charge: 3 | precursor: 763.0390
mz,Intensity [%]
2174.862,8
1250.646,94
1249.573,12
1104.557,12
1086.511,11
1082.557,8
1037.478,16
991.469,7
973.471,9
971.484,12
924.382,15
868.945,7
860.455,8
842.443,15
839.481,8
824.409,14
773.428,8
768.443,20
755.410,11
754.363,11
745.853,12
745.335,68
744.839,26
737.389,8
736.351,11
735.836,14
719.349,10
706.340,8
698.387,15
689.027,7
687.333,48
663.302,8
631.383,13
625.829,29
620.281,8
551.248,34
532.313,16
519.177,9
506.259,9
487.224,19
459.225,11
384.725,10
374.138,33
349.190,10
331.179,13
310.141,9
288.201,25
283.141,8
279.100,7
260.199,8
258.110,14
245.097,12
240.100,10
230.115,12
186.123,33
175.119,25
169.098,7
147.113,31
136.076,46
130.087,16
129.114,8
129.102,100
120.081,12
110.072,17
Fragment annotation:
H immonium 110.072
y1-H2O 129.102
y1-NH3 130.087
Y immonium 136.076
y1 147.113
b2-NH3 169.098
b2 186.123
y2 260.199
PAN internal 283.141
b3-H2O 331.179
b3 349.190
PM[Oxidation]E internal 374.138
y7++ 384.725
PM[Oxidation]EI internal 487.224
y5 532.313
b5 551.248
PANEAH internal 620.281
y12++ 625.829
y6 631.383
y7 768.443
y8 839.481
y16++ 868.945
b8 924.382
b9-CH4SO 973.471
b9 1037.478
y10 1082.557
y12 1250.646
Ranking:
- GKYSDPM[Oxidation]EIPANEAHVSANLK	0.99
PTMs: oxidation on M7
Molecular formula: C98H155N27O34S
Calculated mass: 2286.0950 Da
Error: +0.1 ppm
Matched intensity: 54%
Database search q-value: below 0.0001
Source protein: Carbohydrate sulfotransferase 11 (CHST11, Q9NPF2)
Position in protein: 142-162
Observed mass: 2286.095 Da

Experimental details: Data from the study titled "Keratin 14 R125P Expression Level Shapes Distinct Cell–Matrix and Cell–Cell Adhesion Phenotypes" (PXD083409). The sample under study is from Homo sapiens. The study asks how the expression level of the dominant keratin 14 R125P mutation, which causes epidermolysis bullosa simplex, reshapes the adhesome and matrisome. Integrin adhesion complexes were isolated from isogenic human keratinocyte lines expressing defined ratios of wild-type and mutant K14 and quantified by label-free spectral-count proteomics. Recorded for this sample: material: integrin adhesion complexes from keratinocytes; time: 72 h culture; extract: DTBP-crosslinked integrin adhesion complex isolation, in-gel trypsin digestion. Proteolytic enzyme: trypsin. Run on Q Exactive HF.